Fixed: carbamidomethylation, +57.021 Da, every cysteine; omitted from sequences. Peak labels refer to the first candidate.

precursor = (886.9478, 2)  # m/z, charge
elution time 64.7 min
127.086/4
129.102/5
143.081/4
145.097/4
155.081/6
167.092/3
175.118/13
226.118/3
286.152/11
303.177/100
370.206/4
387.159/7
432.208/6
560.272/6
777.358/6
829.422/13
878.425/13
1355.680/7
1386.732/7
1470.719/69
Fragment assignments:
mz,ion
143.081,int AA
175.118,y1
286.152,y2-NH3
303.177,y2
370.206,int QLQ
387.159,b3
560.272,y5
829.422,y15²⁺
878.425,precursor-NH3²⁺
1355.680,b13
1386.732,y13
1470.719,b14
Best hit: DRDGQLQTVSLAADQR (90%)
Modifications: none
Elemental formula: C71H121N25O28
Monoisotopic mass: 1771.8813 Da
Precursor mass error: -0.1 ppm

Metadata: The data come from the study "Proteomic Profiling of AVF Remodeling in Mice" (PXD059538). Organism: Mus musculus. Recorded for this sample: material: inferior vena cava tissue; time: postoperative day 7. The protease here was trypsin. Acquired on Q Exactive HF.